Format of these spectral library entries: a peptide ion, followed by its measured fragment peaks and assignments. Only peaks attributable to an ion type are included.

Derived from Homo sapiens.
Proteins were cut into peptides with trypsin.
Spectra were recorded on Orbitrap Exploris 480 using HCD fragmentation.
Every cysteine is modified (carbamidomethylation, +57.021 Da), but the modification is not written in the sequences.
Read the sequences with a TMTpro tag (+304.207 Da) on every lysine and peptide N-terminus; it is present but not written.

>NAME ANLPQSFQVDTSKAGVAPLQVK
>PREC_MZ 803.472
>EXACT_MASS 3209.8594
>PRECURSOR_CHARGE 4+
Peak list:
120.081|36.33 <immonium F>
183.149|15.47 <internal-LP-CO>
207.113|5.80 <internal-SF-CO>
211.144|7.38 <internal-LP>
226.118|18.52 <internal-PQ>
228.134|4.54 <internal-NL>
235.107|4.79 <internal-SF>
276.134|5.71 <internal-FQ>
295.139|16.81 <internal-PQS-H2O>
305.214|18.46 <whole tag>
313.150|5.53 <internal-PQS>
339.202|13.70 <internal-LPQ>
376.251|10.62 <b1+>
444.794|13.76 <y5++>
451.319|72.36 <y1+>
480.313|6.15 <y6++>
490.294|26.27 <b2+>
550.387|35.57 <y2+>
575.382|12.94 <a3+>
588.276|6.17 <internal-PQSFQ>
603.377|100.00 <b3+>
660.436|3.97 <y3-H2O+>
661.420|9.41 <y3-NH3+>
678.446|20.34 <y3+>
736.415|4.56 <internal-DTSK>
791.529|9.66 <y4+>
810.027|5.61 <y10++>
828.489|20.57 <b5+>
888.582|40.82 <y5+>
897.510|12.35 <b6-H2O+>
915.521|14.42 <b6+>
959.619|10.33 <y6+>
961.581|9.68 <y13++>
1011.117|6.95 <y14++>
1062.591|11.37 <b7+>
1077.096|4.57 <b15++>
1126.631|7.65 <b16++>
1162.151|10.22 <b17++>
1190.653|7.64 <b8+>
//
ID confidence: 0.99

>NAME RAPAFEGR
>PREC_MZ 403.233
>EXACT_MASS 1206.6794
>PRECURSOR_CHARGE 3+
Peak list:
112.087|27.27 <immonium R-NH3>
120.080|37.83 <immonium F>
157.108|6.56 <y1-H2O+>
158.092|48.73 <y1-NH3+>
175.118|100.00 <y1+>
215.113|13.45 <y2-NH3+>
231.161|25.11 <b1++>
232.140|61.39 <y2+>
305.214|16.26 <whole tag>
338.673|10.09 <y6++>
361.182|8.87 <y3+>
424.259|5.75 <b5++>
488.780|10.12 <b6++>
508.250|27.24 <y4+>
515.325|36.34 <b2-NH3+>
579.287|30.62 <y5+>
676.340|55.97 <y6+>
683.414|6.50 <b4-NH3+>
747.377|44.52 <y7+>
//
ID confidence: 0.99

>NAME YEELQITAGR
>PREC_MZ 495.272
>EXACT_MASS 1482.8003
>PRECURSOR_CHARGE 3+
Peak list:
112.087|4.60 <immonium R-NH3>
136.075|6.82 <immonium Y>
145.097|3.72 <internal-TA-CO>
158.092|14.45 <y1-NH3+>
173.091|4.41 <internal-TA>
175.118|22.52 <y1+>
197.128|26.00 <internal-IT-H2O>
214.154|8.17 <internal-LQ-CO>
215.113|14.20 <y2-NH3+>
215.138|9.07 <internal-IT>
225.123|8.80 <internal-EL-H2O>
232.140|9.91 <y2+>
241.081|3.64 <internal-EE-H2O>
242.149|14.88 <internal-LQ>
243.133|3.30 <internal-EL>
259.092|3.46 <internal-EE>
285.166|29.47 <y3-H2O+>
286.150|9.16 <y3-NH3+>
303.177|19.74 <y3+>
305.213|6.69 <whole tag>
314.181|12.07 <y6-H2O++>
387.198|5.97 <y4-NH3+>
404.224|76.17 <y4+>
440.282|89.21 <a1+>
500.282|2.93 <y5-NH3+>
517.308|81.05 <y5+>
569.324|8.10 <a2+>
579.307|2.95 <b2-H2O+>
597.319|75.39 <b2+>
627.357|6.77 <y6-H2O+>
628.339|30.44 <y6-NH3+>
645.366|58.74 <y6+>
698.366|25.85 <a3+>
708.351|6.37 <b3-H2O+>
726.361|100.00 <b3+>
758.450|17.02 <y7+>
811.451|9.22 <a4+>
839.445|14.99 <b4+>
887.491|7.96 <y8+>
//
ID confidence: 0.99